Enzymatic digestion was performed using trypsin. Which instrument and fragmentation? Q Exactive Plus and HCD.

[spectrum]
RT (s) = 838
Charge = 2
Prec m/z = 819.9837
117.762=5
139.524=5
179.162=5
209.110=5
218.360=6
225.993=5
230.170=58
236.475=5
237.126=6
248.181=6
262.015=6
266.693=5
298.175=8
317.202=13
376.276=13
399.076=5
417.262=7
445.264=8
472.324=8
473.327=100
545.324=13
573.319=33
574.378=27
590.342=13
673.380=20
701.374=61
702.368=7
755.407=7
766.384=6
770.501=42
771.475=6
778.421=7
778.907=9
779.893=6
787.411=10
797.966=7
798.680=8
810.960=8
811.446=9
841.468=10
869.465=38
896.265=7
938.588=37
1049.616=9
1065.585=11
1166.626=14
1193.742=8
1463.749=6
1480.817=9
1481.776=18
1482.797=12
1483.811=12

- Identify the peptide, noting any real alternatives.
  [TMT6plex]-SQQQPAPVTPK[TMT6plex]
Estimated probability: 0.99

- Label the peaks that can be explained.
  376.276 (y(1)) | 473.327 (y(2)) | 574.378 (y(3)) | 770.501 (y(5)) | 938.588 (y(7)) | 317.202 (b(1)) | 445.264 (b(2)) | 573.319 (b(3)) | 701.374 (b(4)) | 869.465 (b(6)) | 1065.585 (b(8)) | 1166.626 (b(9)) | 1049.616 (y(8)-17) | 417.262 (a(2)) | 545.324 (a(3)) | 673.380 (a(4)) | 841.468 (a(6)) | 298.175 (internal PVT) | 230.170 (tag ion)

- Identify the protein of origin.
  Histone acetyltransferase (KAT7, A0A1D6UPT7), residues 168 to 178; number of other genes with the same peptide: 1.

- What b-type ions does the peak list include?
  b1, b2, b3, b4, b6, b8 and b9.

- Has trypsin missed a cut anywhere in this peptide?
  No, none.